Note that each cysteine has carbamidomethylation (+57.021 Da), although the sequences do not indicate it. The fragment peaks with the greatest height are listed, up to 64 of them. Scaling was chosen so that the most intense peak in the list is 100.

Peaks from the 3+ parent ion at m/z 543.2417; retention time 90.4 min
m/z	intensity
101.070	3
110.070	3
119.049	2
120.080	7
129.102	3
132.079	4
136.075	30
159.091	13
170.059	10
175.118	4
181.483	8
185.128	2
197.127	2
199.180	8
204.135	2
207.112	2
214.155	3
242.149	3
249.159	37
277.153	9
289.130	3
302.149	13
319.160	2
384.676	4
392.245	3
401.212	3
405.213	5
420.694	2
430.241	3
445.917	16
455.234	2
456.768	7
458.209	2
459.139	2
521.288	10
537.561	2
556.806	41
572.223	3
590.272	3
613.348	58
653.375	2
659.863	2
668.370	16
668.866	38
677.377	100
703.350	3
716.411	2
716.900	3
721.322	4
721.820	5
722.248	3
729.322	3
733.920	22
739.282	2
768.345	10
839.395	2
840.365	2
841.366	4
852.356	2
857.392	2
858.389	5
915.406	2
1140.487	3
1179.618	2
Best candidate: WGEDNHWICKPW, 0.90
Modifications: only the fixed ones; Monoisotopic mass: 1626.7038 Da; Error: -0.3 ppm; Matched intensity: 10%; Bonds covered: 6 of 11; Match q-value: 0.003; Observed mass: 1626.703 Da; Peptide ends: one end was not made by the enzyme; Order taken from the database: G2-H6, P11-W12
Explained peaks: immonium W 159.091; y2+ 302.149; y11++ isotope 721.820; y11++ 721.322; y5+ 703.350; y3+ 430.241; immonium H 110.070; b6-NH3+ 722.248; y4+ 590.272; p-NH3+++ 537.561; b6+ 739.282; y3-NH3++ 207.112

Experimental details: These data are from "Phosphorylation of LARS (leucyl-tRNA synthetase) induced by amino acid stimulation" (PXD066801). The sample material stems from Homo sapiens. The sample: strain: HEK293T; material: cells; genotype: overexpression of FLAG-tagged LARS; extract: anti-FLAG affinity purification, in-gel digest of LARS band. Proteins were proteolysed with trypsin. The instrument in this experiment was Orbitrap Eclipse.